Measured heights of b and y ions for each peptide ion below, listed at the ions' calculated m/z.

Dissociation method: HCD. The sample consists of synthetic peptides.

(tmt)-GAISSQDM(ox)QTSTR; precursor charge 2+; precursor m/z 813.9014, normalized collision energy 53
175.119 569 y1
276.167 120 y2
287.192 599 b1
358.229 999 b2
363.199 280 y3
464.246 80 y4
471.313 470 b3
558.345 310 b4
592.305 70 y5
645.377 100 b5
773.435 60 b6
888.462 160 b7

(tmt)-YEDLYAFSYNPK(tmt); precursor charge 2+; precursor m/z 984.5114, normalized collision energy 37
376.276 300 y1
393.234 150 b1
473.328 999 y2
522.276 180 b2
587.371 160 y3
637.303 899 b3
750.387 380 b4
837.467 120 y5
913.450 340 b5
1055.572 70 y7
1131.556 160 b7
1218.588 140 b8
1331.720 40 y9
1381.651 20 b9
1495.694 60 b10
1575.789 20 y11

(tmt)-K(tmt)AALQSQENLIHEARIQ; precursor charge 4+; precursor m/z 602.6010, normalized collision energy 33
147.076 70 y1
260.160 10 y2
294.218 20 b1++
329.736 20 b2++
365.255 70 b3++
377.204 480 y6++
416.262 20 y3
421.797 110 b4++
433.746 90 y7++
485.826 290 b5++
487.299 210 y4
490.288 30 y8++
529.342 170 b6++
547.309 50 y9++
587.428 10 b1
593.371 320 b7++
616.341 350 y5
641.035 50 b13+++
657.893 460 b8++
664.714 10 b14+++
714.914 999 b9++
716.748 20 b15+++
719.376 10 y12++
729.502 10 b3
753.400 739 y6
771.456 450 b10++
827.998 100 b11++
866.484 180 y7
970.645 10 b5
979.568 30 y8
1093.611 20 y9
1222.654 10 y10

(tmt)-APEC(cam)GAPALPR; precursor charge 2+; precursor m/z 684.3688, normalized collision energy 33
175.119 120 y1
272.172 200 y2
301.207 999 b1
385.256 30 y3
398.260 30 b2
456.293 10 y4
527.303 100 b3
534.269 150 y10++
553.346 170 y5
624.383 40 y6
681.404 100 y7
687.333 30 b4
744.355 60 b5
815.392 260 b6
841.435 150 y8
970.477 40 y9
983.482 120 b8
1067.530 659 y10
1096.566 120 b9
1193.619 20 b10

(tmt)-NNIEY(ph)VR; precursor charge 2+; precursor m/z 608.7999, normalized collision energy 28
175.119 999 y1
274.187 80 y2
344.213 320 b1
458.256 260 b2
517.217 430 y3
571.340 240 b3
646.260 160 y4
700.383 549 b4
759.344 90 y5
873.387 150 y6
943.412 230 b5
1042.481 330 b6

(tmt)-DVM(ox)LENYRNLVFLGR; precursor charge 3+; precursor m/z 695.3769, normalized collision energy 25
175.119 333 y1
345.197 166 b1
626.352 999 y10++
633.821 166 b8++
796.919 333 b11++
833.428 333 b5
870.453 500 b12++
955.506 333 b14++

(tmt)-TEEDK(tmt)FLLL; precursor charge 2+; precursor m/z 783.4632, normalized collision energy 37
245.186 20 y2
331.218 110 b1
460.260 120 b2
505.338 20 y4
531.298 210 b5++
589.303 100 b3
604.832 639 b6++
661.374 999 b7++
704.330 450 b4
717.916 579 b8++
862.596 220 y5
977.623 50 y6
1061.588 10 b5
1106.666 40 y7
1208.656 20 b6
1235.708 40 y8

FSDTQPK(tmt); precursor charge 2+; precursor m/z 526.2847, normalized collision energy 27
235.108 60 b2
350.135 50 b3
376.276 90 y1
451.182 70 b4
473.328 999 y2
579.241 110 b5
601.387 50 y3
702.435 50 y4